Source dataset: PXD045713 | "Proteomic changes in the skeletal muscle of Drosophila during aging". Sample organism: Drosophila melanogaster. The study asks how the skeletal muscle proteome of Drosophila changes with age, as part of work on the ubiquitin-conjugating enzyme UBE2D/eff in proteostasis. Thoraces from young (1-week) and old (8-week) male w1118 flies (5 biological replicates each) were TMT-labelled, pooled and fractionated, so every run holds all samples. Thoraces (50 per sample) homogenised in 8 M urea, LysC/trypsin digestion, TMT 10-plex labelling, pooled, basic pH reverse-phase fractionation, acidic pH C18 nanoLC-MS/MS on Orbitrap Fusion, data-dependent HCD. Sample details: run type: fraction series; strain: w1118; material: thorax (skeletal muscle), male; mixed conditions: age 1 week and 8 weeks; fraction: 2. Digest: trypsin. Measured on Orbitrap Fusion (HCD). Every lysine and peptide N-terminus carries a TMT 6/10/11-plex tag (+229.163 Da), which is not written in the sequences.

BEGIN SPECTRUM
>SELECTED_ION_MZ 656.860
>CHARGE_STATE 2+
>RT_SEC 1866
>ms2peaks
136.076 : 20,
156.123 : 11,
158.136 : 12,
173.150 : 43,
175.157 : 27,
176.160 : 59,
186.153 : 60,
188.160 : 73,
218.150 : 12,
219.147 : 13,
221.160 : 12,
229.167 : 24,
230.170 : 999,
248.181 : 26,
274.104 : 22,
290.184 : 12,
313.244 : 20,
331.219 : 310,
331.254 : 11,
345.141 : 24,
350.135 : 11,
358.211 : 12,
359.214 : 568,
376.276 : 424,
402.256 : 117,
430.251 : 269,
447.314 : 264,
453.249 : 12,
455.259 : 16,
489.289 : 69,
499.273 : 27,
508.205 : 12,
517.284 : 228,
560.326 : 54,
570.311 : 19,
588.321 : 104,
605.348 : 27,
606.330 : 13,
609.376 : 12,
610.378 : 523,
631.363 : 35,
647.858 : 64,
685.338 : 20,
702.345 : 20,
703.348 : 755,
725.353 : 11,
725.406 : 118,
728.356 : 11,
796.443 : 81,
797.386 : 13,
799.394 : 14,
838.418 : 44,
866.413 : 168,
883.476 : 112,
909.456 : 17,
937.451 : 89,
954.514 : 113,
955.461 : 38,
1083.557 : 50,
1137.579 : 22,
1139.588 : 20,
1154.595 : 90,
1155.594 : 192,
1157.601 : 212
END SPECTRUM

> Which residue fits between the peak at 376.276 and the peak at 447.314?
The match is alanine (A): gap 71.038, residue mass 71.037.

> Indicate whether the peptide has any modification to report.
No reportable modification.

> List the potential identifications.
EASADYAK (prob. 0.99)

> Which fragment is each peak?
376.276,y1
447.314,y2
610.378,y3
725.406,y4
796.443,y5
883.476,y6
954.514,y7
359.214,b1
430.251,b2
517.284,b3
588.321,b4
703.348,b5
866.413,b6
937.451,b7
499.273,b3-H2O
570.311,b4-H2O
685.338,b5-H2O
331.219,a1
402.256,a2
489.289,a3
560.326,a4
838.418,a6
909.456,a7
647.858,precursor-H2O²⁺
274.104,internal-SAD
345.141,internal-ASAD
350.135,internal-ADY
136.076,immonium Y
230.170,whole tag

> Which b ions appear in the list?
b1, b2, b3, b4, b5, b6 and b7.